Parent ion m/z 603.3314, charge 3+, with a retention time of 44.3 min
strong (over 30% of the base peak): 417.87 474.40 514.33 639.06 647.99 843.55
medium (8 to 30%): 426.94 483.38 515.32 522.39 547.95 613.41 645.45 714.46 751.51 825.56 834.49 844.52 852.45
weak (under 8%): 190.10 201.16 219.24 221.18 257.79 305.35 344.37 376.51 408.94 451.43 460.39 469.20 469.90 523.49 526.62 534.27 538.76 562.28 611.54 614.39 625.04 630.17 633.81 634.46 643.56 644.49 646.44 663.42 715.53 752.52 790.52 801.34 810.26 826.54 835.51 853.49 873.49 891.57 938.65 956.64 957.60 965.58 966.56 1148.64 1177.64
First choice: (+42.01)-M(+15.99)EK(+304.21)TLETVPLER
Estimated confidence: confident
Modified residues: acetylation on the N-terminus, oxidation on M1 and an iTRAQ 8-plex tag on K3
Elemental formula: C71[13C]7H134N19[15N]O26S
Theoretical neutral mass: 1806.9704 Da
Mass error: +1.1 ppm
Assigned peaks:
| m/z | ion |
|---|---|
| 514.33 | y4 |
| 257.79 | y4++ |
| 613.41 | y5 |
| 714.46 | y6 |
| 843.55 | y7 |
| 956.64 | y8 |
| 810.26 | y11++ |
| 190.10 | b1 |
| 751.51 | b3 |
| 852.45 | b4 |
| 426.94 | b4++ |
| 965.58 | b5 |
| 483.38 | b5++ |
| 547.95 | b6++ |
| 647.99 | b8++ |
| 825.56 | y7-H2O |
| 834.49 | b4-H2O |
| 417.87 | b4-H2O++ |
| 474.40 | b5-H2O++ |
| 1177.64 | b7-H2O |
| 639.06 | b8-H2O++ |
| 515.32 | y4 iso1 |
| 614.39 | y5 iso1 |
| 715.53 | y6 iso1 |
| 752.52 | b3 iso1 |
| 826.54 | y7-H2O iso1 |
| 844.52 | y7 iso1 |
| 853.49 | b4 iso1 |
| 957.60 | y8 iso1 |
| 966.56 | b5 iso1 |

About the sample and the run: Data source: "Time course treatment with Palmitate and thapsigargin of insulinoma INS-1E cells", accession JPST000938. The sample derives from Rattus rattus. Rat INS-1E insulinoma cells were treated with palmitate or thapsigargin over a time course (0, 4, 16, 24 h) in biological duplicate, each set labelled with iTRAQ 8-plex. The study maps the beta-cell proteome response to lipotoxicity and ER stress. Experimental condition: material: INS-1E insulinoma cells; strain: INS-1E. Digestion was done with trypsin. Setup: LTQ Orbitrap Velos, CID. Expect fragment mass errors of up to 0.5 m/z.